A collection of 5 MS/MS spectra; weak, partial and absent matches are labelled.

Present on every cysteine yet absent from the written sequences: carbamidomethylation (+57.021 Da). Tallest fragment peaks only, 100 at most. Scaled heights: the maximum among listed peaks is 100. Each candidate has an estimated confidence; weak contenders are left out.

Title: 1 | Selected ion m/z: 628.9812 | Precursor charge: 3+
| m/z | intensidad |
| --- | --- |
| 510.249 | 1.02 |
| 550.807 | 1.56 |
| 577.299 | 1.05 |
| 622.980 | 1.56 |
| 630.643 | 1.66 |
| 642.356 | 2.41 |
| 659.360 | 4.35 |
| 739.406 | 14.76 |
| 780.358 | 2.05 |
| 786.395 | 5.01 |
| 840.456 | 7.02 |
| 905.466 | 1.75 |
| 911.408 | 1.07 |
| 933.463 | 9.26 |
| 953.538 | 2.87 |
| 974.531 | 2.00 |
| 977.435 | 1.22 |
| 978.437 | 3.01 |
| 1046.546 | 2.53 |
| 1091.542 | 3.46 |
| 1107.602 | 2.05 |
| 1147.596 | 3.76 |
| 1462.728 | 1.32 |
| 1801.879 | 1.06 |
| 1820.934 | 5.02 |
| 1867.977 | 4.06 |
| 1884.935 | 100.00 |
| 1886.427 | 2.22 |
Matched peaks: y5 659.360 | y7 +TK[hydroxyisobutyryl] 974.531 | y11 1462.728 | b6 780.358 | b7 +M 911.408 | precursor-18^3 622.980 | precursor 1884.935
Sequence: M[Oxidation]FKEEVMTK[hydroxyisobutyryl]LSHFR [40%]; or another sequence or form [60%]

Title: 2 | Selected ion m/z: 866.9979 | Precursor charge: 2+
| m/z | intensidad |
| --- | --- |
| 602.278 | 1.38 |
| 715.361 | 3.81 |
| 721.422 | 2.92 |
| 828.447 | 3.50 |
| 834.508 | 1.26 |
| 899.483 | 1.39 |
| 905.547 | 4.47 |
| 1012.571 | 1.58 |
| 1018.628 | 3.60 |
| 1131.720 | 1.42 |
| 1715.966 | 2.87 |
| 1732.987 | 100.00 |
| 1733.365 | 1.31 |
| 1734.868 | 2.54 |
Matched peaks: y5 721.422 | y6 +I 834.508 | y7 +A 905.547 | y8 +L 1018.628 | y9 +I 1131.720 | b6 602.278 | b7 +I 715.361 | b8 +L 828.447 | b9 +A 899.483 | b10 +I 1012.571 | precursor 1732.987
Sequence: GKSEAEILAINK[hydroxyisobutyryl]VFK [40%]; or another sequence or form [60%]

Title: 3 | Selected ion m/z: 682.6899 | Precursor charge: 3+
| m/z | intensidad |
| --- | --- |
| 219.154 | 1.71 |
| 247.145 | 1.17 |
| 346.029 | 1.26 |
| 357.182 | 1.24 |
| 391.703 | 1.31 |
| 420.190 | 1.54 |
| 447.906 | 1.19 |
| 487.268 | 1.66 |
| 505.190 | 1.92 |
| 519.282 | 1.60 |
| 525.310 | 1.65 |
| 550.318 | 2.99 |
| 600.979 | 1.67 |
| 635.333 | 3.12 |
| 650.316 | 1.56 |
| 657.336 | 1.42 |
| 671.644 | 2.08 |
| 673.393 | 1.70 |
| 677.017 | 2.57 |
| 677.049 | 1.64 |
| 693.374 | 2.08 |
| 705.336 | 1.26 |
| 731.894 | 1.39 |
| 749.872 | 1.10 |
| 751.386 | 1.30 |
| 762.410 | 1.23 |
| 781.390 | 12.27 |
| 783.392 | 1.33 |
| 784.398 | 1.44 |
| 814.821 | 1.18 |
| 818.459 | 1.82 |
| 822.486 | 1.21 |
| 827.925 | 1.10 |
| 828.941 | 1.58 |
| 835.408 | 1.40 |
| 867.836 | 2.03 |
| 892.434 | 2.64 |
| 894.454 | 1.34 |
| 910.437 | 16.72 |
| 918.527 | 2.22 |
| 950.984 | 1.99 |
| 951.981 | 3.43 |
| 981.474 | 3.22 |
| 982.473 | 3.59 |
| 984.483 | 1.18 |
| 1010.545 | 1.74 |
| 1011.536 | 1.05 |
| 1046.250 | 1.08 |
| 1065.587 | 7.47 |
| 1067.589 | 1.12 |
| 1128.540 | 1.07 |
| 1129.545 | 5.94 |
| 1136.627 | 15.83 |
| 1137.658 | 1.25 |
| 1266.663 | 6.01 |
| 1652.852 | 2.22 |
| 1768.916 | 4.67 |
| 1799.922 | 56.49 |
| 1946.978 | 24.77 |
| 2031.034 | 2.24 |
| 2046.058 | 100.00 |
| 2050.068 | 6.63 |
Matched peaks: y6 781.390 | y7 +E 910.437 | y8 +A 981.474 | y9 +F 1128.540 | y13 1652.852 | y14 +F 1799.922 | y15 +F 1946.978 | b2 +VF 247.145 | b4 +FR 550.318 | b7 +PGK[hydroxyisobutyryl] 918.527 | b8 +F 1065.587 | b9 +A 1136.627 | b14 1768.916 | y7-18 892.434 | precursor-17^3 677.017 | precursor 2046.058 | y8 isotope 982.473
Sequence: VFFRPGK[hydroxyisobutyryl]FAEFDQIMK [90%]
Modifications: hydroxyisobutyrylation on K7; Calculated mass: 2045.0445 Da; Matched intensity: 75%

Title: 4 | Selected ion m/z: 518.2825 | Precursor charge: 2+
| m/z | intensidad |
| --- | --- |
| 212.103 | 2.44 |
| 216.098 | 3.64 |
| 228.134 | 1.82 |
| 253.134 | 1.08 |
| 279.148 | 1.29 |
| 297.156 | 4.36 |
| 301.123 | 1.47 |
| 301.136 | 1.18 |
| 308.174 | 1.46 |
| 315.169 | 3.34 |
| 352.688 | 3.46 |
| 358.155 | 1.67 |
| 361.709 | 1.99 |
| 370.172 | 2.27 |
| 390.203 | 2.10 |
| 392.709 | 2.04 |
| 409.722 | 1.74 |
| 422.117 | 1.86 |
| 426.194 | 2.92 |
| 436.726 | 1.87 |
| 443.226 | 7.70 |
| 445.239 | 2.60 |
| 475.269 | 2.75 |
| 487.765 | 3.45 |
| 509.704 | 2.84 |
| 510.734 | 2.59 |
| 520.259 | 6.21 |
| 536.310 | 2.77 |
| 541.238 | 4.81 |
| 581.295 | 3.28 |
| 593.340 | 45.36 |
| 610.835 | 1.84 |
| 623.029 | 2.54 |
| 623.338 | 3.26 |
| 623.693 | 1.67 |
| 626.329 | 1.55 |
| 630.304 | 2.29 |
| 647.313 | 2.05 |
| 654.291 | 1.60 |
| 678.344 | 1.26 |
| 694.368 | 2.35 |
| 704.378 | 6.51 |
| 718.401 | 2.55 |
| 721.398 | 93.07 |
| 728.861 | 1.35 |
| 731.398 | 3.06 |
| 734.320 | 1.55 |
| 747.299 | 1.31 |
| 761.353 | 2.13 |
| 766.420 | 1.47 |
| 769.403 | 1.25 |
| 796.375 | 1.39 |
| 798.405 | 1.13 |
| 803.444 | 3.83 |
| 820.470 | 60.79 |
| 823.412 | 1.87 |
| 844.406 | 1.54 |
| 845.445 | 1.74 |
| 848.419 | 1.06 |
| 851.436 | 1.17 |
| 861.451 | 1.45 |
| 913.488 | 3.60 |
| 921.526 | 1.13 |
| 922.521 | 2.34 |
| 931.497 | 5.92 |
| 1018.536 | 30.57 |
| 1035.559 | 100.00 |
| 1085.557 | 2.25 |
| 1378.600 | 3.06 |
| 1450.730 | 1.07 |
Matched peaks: y3 +FK[hydroxyisobutyryl]R 536.310 | y4 +G 593.340 | y5 +Q 721.398 | y6 +V 820.470 | y7 +T 921.526 | b2 +NT 216.098 | b3 +V 315.169 | b4 +Q 443.226 | b6 +GF 647.313 | b7 +K[hydroxyisobutyryl] 861.451 | y5-17 704.378 | y5-17^2 352.688 | y6-17 803.444 | b3-18 297.156 | b4-17 426.194 | b7-17 844.406 | precursor 1035.559 | VQ internal 228.134
Sequence: NTVQGFK[hydroxyisobutyryl]R [90%]
Modifications: hydroxyisobutyrylation on K7; Calculated mass: 1034.5509 Da; Matched intensity: 71%

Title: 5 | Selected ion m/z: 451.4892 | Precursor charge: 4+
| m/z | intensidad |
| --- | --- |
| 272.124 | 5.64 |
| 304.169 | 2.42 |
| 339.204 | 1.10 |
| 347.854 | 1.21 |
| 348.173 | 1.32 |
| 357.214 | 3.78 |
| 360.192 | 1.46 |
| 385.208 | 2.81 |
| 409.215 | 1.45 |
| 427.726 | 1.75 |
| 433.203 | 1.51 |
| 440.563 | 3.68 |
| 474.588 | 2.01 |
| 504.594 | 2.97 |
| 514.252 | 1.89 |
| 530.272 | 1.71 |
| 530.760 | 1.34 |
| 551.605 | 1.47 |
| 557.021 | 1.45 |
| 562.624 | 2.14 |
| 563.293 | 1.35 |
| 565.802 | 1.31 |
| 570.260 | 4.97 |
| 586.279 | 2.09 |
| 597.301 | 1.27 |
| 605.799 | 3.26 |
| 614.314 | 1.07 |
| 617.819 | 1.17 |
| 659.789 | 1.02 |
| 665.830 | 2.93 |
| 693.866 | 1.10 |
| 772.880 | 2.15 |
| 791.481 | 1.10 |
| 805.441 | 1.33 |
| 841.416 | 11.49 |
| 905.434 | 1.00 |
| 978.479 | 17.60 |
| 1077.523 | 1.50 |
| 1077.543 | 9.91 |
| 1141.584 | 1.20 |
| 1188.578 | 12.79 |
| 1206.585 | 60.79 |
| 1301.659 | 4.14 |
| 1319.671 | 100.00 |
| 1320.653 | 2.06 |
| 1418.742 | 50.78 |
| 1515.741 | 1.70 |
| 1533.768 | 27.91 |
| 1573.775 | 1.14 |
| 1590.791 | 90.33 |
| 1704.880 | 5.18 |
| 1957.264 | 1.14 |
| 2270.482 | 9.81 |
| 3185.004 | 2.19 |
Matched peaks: y3 +EER 433.203 | y4 +H 570.260 | y6 +GK[hydroxyisobutyryl] 841.416 | y7 +H 978.479 | y8 +V 1077.543 | y9 +E 1206.585 | y10 +I 1319.671 | y10^3 440.563 | y11 +V 1418.742 | y12 +D 1533.768 | y13 +G 1590.791 | b4 385.208 | y8-18^2 530.272 | y8-17^2 530.760 | y9-18 1188.578 | y10-18 1301.659 | y12-18 1515.741 | y13-17 1573.775 | a4 357.214 | GDV internal 272.124
Sequence: VLGDVIEVHGK[hydroxyisobutyryl]HEER [90%]
Modifications: hydroxyisobutyrylation on K11; Calculated mass: 1801.9323 Da; Matched intensity: 86%

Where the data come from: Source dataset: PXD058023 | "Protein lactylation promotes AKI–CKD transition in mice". The analysed material came from Mus musculus. The study asks whether protein lactylation drives the transition from acute kidney injury to chronic kidney disease in mice. Severe and moderate ischemic AKI models (35 or 25 min bilateral renal ischemia) were compared, and the lactylome of kidney tissue was profiled over time after injury. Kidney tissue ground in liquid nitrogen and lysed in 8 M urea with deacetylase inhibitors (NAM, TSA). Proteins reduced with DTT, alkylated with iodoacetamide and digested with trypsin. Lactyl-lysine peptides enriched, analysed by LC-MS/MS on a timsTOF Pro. The proteins had been digested by trypsin. Analysis was carried out on timsTOF Pro. Charge deconvolution was applied to those fragments whose charge was readable.